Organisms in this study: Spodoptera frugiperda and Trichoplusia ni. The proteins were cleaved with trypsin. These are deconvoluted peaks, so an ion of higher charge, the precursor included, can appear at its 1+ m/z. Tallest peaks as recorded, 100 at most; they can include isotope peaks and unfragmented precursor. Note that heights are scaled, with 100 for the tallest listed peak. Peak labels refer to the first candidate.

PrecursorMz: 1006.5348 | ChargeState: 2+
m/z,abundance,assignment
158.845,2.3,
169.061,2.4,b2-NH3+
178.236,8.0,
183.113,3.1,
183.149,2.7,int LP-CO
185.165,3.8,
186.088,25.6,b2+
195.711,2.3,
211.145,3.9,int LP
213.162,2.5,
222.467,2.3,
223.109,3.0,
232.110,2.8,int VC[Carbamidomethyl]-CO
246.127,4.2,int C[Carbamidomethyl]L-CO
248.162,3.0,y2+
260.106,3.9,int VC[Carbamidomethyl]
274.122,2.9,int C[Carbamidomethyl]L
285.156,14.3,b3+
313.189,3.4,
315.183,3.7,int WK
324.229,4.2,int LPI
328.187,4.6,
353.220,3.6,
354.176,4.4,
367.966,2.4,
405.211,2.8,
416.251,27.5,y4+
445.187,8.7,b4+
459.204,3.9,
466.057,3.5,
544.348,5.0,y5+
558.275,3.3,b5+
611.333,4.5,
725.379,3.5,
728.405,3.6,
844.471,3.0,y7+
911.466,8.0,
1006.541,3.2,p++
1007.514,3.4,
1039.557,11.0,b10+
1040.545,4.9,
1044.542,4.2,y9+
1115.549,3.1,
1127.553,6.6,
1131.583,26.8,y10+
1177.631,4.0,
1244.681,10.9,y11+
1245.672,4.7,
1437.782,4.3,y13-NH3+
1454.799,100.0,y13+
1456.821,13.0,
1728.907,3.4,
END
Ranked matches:
* GQVC[Carbamidomethyl]LPIISAENWKPATK: near certain
Precursor mass error: -0.5 ppm
Bonds covered: 12 of 17
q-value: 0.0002
Protein: Ubiquitin-conjugating enzyme E2-18 kDa (LOC118274732, A0A2H1V4K3)
Taxon: Spodoptera frugiperda
Neutral mass: 2011.055 Da